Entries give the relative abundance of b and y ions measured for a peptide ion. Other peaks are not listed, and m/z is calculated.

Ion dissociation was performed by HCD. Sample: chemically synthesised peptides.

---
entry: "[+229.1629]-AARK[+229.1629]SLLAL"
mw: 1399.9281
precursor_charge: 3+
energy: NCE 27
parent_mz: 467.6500
Mz: [132.102, 203.139, 264.676, 301.207, 316.223, 443.305, 543.363, 550.871, 599.905, 635.424]
relInt: [97, 100, 17, 14, 14, 10, 24, 28, 45, 48]
ion: ["y1", "y2", "b3++", "b1", "y3", "b4++", "b6++", "y8++", "b7++", "b8++"]

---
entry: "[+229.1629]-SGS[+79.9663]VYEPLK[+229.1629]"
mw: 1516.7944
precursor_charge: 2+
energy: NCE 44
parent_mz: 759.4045
Mz: [317.202, 374.224, 376.276, 489.360, 586.413, 715.455, 878.518]
relInt: [37, 32, 99, 15, 100, 10, 8]
ion: ["b1", "b2", "y1", "y2", "y3", "y4", "y5"]

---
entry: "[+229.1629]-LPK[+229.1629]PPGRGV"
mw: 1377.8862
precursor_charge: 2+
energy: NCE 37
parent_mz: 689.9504
Mz: [331.209, 343.254, 440.307, 447.812, 470.301, 485.283, 518.827, 524.850, 582.336, 602.900, 631.411, 797.565, 939.594, 1036.646]
relInt: [1, 100, 2, 1, 1, 3, 75, 2, 35, 15, 3, 13, 3, 94]
ion: ["y3", "b1", "b2", "b4++", "y7++", "y5", "y8++", "b6++", "y6", "b7++", "b8++", "b3", "y7", "y8"]

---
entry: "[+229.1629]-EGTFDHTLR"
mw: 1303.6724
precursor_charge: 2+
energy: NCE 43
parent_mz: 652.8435
Mz: [175.119, 288.203, 359.213, 389.251, 416.234, 445.230, 458.722, 517.282, 526.310, 664.350, 779.377, 889.453, 916.436, 946.474, 1017.484]
relInt: [58, 11, 20, 7, 8, 3, 14, 21, 100, 13, 94, 4, 4, 9, 2]
ion: ["y1", "y2", "b1", "y3", "b2", "y7++", "b6++", "b3", "y4", "b4", "b5", "y7", "b6", "y8", "b7"]

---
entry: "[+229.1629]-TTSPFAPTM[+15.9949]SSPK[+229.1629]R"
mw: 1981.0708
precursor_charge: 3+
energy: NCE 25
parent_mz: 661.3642
Mz: [175.119, 315.218, 331.218, 358.734, 402.250, 432.266, 519.298, 574.818, 610.337, 732.398, 763.419, 775.914, 803.494, 826.437, 834.456, 904.487, 1032.556, 1148.630]
relInt: [25, 21, 68, 21, 16, 37, 84, 68, 21, 82, 40, 35, 5, 68, 100, 28, 7, 14]
ion: ["y1", "y3++", "b1", "y4++", "y5++", "b2", "b3", "y8++", "y9++", "y11++", "b5", "y12++", "y5", "y13++", "b6", "b13++", "b8", "y8"]

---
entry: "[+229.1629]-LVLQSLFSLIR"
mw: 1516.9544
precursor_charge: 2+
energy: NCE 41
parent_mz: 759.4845
Mz: [175.119, 288.203, 343.254, 401.287, 442.323, 488.319, 555.407, 635.388, 683.465, 748.472, 770.497, 835.504, 883.581, 963.562, 1030.650, 1076.646, 1117.682, 1175.715]
relInt: [94, 10, 100, 9, 65, 7, 37, 8, 30, 7, 39, 20, 25, 13, 12, 31, 11, 38]
ion: ["y1", "y2", "b1", "y3", "b2", "y4", "b3", "y5", "b4", "y6", "b5", "y7", "b6", "y8", "b7", "y9", "b8", "y10"]

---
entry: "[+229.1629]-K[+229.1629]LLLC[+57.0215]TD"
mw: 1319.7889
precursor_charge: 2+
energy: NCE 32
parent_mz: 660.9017
Mz: [134.045, 235.092, 395.123, 463.844, 508.207, 543.859, 587.428, 594.383, 700.512, 813.596, 926.680, 1086.711]
relInt: [3, 18, 24, 100, 3, 92, 11, 32, 8, 13, 10, 1]
ion: ["y1", "y2", "y3", "b4++", "y4", "b5++", "b1", "b6++", "b2", "b3", "b4", "b5"]

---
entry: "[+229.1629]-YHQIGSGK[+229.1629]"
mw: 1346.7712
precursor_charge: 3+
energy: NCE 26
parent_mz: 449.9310
Mz: [265.650, 289.179, 329.679, 376.276, 386.221, 409.750, 414.732, 433.297, 458.248, 478.280, 520.329, 530.292, 577.351, 690.435, 818.493]
relInt: [21, 2, 100, 4, 24, 4, 5, 11, 3, 2, 10, 30, 57, 29, 3]
ion: ["b2++", "y4++", "b3++", "y1", "b4++", "y6++", "b5++", "y2", "b6++", "y7++", "y3", "b2", "y4", "y5", "y6"]

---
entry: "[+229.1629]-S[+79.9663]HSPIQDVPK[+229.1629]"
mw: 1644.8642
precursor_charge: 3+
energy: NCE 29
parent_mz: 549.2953
Mz: [237.168, 311.133, 359.660, 376.276, 397.169, 408.245, 416.202, 473.328, 480.231, 513.313, 537.745, 572.397, 587.279, 621.260, 687.424, 815.482, 831.396, 928.567, 1074.482]
relInt: [14, 2, 5, 11, 2, 1, 10, 100, 11, 2, 65, 7, 5, 4, 10, 6, 5, 1, 1]
ion: ["y2++", "b3++", "b4++", "y1", "b1", "y5++", "b5++", "y2", "b6++", "y7++", "b7++", "y3", "b8++", "b3", "y4", "y5", "b5", "y6", "b7"]

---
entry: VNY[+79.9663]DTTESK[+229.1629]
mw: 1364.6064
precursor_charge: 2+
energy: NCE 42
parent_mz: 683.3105
Mz: [214.119, 376.276, 457.148, 463.308, 572.175, 592.350, 693.398, 794.446, 909.473]
relInt: [40, 43, 14, 100, 5, 59, 49, 32, 16]
ion: ["b2", "y1", "b3", "y2", "b4", "y3", "y4", "y5", "y6"]

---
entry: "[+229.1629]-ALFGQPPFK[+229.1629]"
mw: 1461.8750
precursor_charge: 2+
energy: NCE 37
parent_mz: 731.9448
Mz: [301.207, 359.228, 376.276, 414.291, 523.344, 561.360, 618.381, 620.397, 717.450, 746.440, 843.493, 845.508, 902.530, 1049.598, 1087.614, 1162.682]
relInt: [35, 5, 16, 31, 5, 18, 19, 22, 100, 45, 2, 2, 8, 6, 1, 3]
ion: ["b1", "y4++", "y1", "b2", "y2", "b3", "b4", "y3", "y4", "b5", "b6", "y5", "y6", "y7", "b8", "y8"]